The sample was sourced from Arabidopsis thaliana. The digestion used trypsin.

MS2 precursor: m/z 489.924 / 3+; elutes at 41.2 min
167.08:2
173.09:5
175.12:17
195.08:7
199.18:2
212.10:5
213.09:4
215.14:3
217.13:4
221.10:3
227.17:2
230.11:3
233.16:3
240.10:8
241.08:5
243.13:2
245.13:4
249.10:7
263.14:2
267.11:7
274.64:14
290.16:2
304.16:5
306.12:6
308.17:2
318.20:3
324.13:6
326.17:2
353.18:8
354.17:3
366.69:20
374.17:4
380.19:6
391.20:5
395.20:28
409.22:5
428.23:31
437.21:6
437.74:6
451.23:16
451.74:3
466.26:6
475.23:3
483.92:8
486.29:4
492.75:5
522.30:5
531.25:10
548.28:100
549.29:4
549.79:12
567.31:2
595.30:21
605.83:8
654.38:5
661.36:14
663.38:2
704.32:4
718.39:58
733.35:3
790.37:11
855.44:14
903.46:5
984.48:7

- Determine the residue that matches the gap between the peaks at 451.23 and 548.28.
  Difference 97.05, in line with proline (P) (residue mass 97.05).

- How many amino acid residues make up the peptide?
  Length: 12 residues.

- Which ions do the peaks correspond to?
  175.12 y1 +R, 304.16 y2 +E, 451.23 y3 +F, 548.28 y4 +P, 274.64 y4^2+, 661.36 y5 +L, 718.39 y6 +G, 855.44 y7 +H, 428.23 y7^2+, 984.48 y8 +E, 492.75 y8^2+, 549.29 y9^2+ +L, 605.83 y10^2+ +L, 531.25 y4-NH3, 240.10 b2-H2O, 241.08 b2-NH3, 353.18 b3-H2O, 354.17 b3-NH3, 466.26 b4-H2O, 595.30 b5-H2O, 733.35 b6-NH3, 366.69 b6-H2O^2+, 790.37 b7-NH3, 395.20 b7-H2O^2+, 903.46 b8-NH3, 451.74 b8-H2O^2+, 230.11 a2, 483.92 prec-H2O^3+, 199.18 LL-CO internal, 215.14 EL-CO internal, 217.13 PF-CO internal, 227.17 LL internal, 243.13 EL internal, 245.13 PF internal, 249.10 EH-H2O internal, 267.11 EH internal, 306.12 EHG-H2O internal, 308.17 HGL internal, 324.13 EHG internal, 374.17 PFE internal, 380.19 LEH internal, 437.21 LEHG internal

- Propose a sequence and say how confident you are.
  QELLEHGLPFER
Assignment confidence: 99%